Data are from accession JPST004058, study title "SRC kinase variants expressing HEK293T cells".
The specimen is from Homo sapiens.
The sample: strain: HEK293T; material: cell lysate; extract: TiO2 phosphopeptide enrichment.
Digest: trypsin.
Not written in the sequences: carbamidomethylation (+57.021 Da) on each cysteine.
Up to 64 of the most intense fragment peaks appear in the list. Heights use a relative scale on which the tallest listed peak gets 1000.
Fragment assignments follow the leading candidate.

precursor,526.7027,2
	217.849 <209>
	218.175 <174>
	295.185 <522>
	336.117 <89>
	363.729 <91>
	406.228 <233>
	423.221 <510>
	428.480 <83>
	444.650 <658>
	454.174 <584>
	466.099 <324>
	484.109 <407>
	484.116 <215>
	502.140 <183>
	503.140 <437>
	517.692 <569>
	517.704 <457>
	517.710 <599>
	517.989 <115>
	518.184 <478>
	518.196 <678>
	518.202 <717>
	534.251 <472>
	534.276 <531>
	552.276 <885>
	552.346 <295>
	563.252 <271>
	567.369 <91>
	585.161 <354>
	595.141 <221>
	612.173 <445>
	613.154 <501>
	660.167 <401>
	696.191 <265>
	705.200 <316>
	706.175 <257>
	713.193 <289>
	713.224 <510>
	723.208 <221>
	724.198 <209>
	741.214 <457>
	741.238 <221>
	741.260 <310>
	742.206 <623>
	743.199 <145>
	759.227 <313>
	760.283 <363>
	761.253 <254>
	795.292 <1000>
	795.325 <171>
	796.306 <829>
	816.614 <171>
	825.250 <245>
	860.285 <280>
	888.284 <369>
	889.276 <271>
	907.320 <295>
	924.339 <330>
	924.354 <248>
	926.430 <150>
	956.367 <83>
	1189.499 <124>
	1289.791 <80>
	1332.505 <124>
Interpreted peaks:
mz,ion
423.221,y3
484.109,b3-NH3
517.692,precursor-H2O^2
518.184,precursor-NH3^2
534.251,y4-H2O
552.276,y4
612.173,b4-H2O
613.154,b4-NH3
741.214,b5-H2O
742.206,b5-NH3
759.227,b5
795.292,y5
888.284,b6-H2O
889.276,b6-NH3
907.320,y6-NH3
924.339,y6
Top candidate: QEY(+79.97)EEFK
ID confidence: almost certain
Calculated monoisotopic mass: 1051.3900 Da; Cleavages seen: 5 of 6; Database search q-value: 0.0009; Protein: Kinesin-like protein KIF15 (KIF15, Q9NS87); Taxon: Homo sapiens; Measured neutral mass: 1051.391 Da; Order not fixed by the main ion series: F6-K7